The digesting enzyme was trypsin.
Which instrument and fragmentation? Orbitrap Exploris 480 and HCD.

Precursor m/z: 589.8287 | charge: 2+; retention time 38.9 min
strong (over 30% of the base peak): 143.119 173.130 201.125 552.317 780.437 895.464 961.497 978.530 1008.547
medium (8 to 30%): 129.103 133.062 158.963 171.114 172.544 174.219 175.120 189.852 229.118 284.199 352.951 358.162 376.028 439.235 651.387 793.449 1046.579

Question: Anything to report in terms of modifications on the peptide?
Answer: No, none to report.

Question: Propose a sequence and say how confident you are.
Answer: GIIDEVLTYR (prob. 0.99)

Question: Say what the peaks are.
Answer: y1+ at 175.120, y3+ at 439.235, y4+ at 552.317, y5+ at 651.387, y6+ at 780.437, y7+ at 895.464, y8+ at 1008.547, b2+ at 171.114, b3+ at 284.199, a2+ at 143.119, internal-ID-CO at 201.125, internal-ID at 229.118, internal-IDE at 358.162

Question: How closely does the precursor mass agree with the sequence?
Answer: Calculated m/z: 589.8244; error: +7.3 ppm.

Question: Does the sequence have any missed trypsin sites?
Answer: None present.

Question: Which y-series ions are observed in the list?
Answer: y1, y3, y4, y5, y6, y7 and y8.